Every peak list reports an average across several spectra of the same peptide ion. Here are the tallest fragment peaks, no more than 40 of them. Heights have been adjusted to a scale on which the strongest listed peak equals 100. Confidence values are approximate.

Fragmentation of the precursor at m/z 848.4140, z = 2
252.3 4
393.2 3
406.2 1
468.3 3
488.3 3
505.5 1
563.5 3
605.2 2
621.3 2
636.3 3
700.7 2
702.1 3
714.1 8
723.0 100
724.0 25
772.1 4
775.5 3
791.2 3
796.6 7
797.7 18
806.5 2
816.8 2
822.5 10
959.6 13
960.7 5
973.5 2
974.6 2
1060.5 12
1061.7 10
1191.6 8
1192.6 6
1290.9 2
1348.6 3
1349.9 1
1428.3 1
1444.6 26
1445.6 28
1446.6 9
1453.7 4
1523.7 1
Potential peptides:
1. NHPGVMTHVC[Carbamidomethyl]GLFAR, 99%
From protein: Acetolactate synthase isozyme 1 small subunit (ilvN, P0ADF8) | Protein positions: 17-31 | Organism: Escherichia coli | Order not shown by the fragments: N1-H2, P3-G4, G11-L12, F13-R15
Peak assignments: [(252.3, "b2"), (393.2, "y3"), (406.2, "b4"), (563.5, "y5"), (636.3, "b6"), (714.1, "y13-H2O++"), (723.0, "y13++"), (822.5, "y7"), (959.6, "y8"), (960.7, "y8 M+1"), (973.5, "b9"), (1060.5, "y9"), (1061.7, "y9 M+1"), (1191.6, "y10"), (1192.6, "y10 M+1"), (1444.6, "y13"), (1445.6, "y13 M+1")]

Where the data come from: In terms of species, the sample is from Escherichia coli. Frag. method: CID. Fragment masses are of low resolution, good to about 0.5 m/z.